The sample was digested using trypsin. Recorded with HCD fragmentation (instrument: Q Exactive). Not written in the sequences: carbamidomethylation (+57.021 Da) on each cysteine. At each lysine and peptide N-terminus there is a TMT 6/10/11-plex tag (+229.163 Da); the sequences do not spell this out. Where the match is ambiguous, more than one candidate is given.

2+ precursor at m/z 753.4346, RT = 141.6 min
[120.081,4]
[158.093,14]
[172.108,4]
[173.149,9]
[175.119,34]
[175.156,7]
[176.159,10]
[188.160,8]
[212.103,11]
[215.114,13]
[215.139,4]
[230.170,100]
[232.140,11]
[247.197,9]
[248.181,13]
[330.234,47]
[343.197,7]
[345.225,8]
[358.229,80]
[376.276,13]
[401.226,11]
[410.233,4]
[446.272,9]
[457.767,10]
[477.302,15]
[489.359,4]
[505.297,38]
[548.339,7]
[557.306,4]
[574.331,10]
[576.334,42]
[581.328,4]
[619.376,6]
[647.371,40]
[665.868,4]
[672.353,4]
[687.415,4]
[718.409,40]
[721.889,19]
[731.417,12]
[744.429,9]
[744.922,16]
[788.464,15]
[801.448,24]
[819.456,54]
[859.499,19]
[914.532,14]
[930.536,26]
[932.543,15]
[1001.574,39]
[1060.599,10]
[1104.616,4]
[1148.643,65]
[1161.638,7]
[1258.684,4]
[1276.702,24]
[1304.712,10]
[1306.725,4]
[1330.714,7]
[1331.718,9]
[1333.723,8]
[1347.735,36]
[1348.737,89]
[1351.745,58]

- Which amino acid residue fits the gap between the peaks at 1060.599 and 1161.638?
  The gap amounts to 101.039; the matching residue is threonine (T) at residue mass 101.048.

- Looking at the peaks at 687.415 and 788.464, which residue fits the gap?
  Measured gap 101.049 versus residue mass 101.048: a match to threonine (T).

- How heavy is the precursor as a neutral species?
  Take the m/z, subtract 1.00728, multiply what remains by 2, and you get 1504.855 Da.

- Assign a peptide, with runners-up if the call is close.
  * QFAAATIQTIGR | confident

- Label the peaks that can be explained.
  120.081 is immonium F; 158.093 is y1-NH3; 175.119 is y1; 215.114 is y2-NH3; 215.139 is TI internal; 230.170 is tag ion; 232.140 is y2; 330.234 is a1; 343.197 is TIQ internal; 345.225 is y3; 358.229 is b1; 446.272 is y4; 477.302 is a2; 505.297 is b2; 548.339 is a3; 557.306 is y5-NH3; 574.331 is y5; 576.334 is b3; 619.376 is a4; 647.371 is b4; 687.415 is y6; 718.409 is b5; 744.429 is precursor-H2O++; 744.922 is precursor-NH3++; 788.464 is y7; 801.448 is b6-H2O; 819.456 is b6; 859.499 is y8; 914.532 is b7-H2O; 930.536 is y9; 932.543 is b7; 1001.574 is y10; 1060.599 is b8; 1148.643 is y11; 1161.638 is b9

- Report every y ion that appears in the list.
  y1, y2, y3, y4, y5, y6, y7, y8, y9, y10 and y11.

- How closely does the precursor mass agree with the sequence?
  The error is -1.2 ppm, given a calculated m/z of 753.4355.

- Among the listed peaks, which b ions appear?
  b1, b2, b3, b4, b5, b6, b7, b8 and b9.